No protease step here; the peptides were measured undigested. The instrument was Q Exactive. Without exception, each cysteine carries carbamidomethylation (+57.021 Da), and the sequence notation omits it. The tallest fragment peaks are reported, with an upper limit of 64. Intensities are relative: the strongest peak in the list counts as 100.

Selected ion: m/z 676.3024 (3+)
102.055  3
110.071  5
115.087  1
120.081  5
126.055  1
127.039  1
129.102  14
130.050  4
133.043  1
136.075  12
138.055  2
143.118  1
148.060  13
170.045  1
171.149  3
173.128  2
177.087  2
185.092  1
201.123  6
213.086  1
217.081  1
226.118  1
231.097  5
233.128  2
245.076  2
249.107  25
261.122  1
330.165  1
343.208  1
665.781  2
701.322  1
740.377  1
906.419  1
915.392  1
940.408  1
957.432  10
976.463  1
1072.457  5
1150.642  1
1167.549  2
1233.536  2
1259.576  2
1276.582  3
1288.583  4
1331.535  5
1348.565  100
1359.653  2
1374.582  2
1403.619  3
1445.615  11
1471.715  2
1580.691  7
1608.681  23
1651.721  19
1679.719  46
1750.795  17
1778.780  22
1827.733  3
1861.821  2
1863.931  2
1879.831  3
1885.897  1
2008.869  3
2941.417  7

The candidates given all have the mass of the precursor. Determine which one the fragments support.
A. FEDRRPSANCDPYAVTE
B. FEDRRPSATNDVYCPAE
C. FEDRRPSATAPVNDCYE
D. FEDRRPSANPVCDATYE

A.

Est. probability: 0.99
Fragment annotation: y1 148.060, y2 249.107, y15 1750.795, b10 1233.536, b11 1348.565, b12 1445.615, b13 1608.681, b14 1679.719, b15 1778.780, b16 1879.831, b16++ 940.408, y1-H2O 130.050, y2-H2O 231.097, y3-H2O 330.165, b11-NH3 1331.535, b11-H2O++ 665.781, b16-H2O 1861.821, a13 1580.691, a14 1651.721, VT-CO internal 173.128, PS internal 185.092, VT internal 201.123, DP internal 213.086, ED-CO internal 217.081, PY-CO internal 233.128, ED internal 245.076, PY internal 261.122, immonium E 102.055, immonium F 120.081, immonium C(cam) 133.043, immonium Y 136.075